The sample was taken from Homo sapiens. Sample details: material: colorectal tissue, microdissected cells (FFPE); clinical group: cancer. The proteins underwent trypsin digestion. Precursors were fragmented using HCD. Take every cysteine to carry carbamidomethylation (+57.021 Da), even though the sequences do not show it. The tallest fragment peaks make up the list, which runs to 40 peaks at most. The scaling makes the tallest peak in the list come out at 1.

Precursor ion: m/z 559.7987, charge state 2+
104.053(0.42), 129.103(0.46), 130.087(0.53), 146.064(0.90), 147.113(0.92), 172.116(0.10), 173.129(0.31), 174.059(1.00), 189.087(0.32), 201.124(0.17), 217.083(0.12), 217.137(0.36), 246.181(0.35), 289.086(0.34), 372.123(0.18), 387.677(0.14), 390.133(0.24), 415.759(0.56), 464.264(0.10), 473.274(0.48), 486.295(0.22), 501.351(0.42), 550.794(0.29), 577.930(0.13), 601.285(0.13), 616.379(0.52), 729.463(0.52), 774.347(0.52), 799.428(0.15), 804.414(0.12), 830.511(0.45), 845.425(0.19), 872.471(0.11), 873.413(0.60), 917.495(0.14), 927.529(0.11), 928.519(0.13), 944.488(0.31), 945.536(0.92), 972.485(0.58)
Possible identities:
* (ac)-MDTLDRVVK: 0.99
PTMs: acetylation on the N-terminus
Elemental formula: C47H83N13O16S
Monoisotopic mass: 1117.5801 Da
Mass error: +2.4 ppm
Backbone bonds with an ion: 8 of 8
Protein: Ribosome production factor 2 homolog (RPF2, Q9H7B2)
Observed mass: 1117.583 Da
Order not shown by the fragments: none
Annotated peaks: 104.053: imm(M), 129.103: y1-H2O, 130.087: y1-NH3, 146.064: a1, 147.113: y1, 174.059: b1, 189.087: int DT-CO, 217.083: int DT, 246.181: y2, 289.086: b2, 372.123: b3-H2O, 387.677: b6++, 390.133: b3, 415.759: y7++, 464.264: y8-H2O++, 473.274: y8++, 501.351: y4, 550.794: parent-H2O++, 616.379: y5, 729.463: y6, 774.347: b6, 830.511: y7, 845.425: a7, 873.413: b7, 927.529: y8-H2O, 928.519: y8-NH3, 944.488: a8, 945.536: y8, 972.485: b8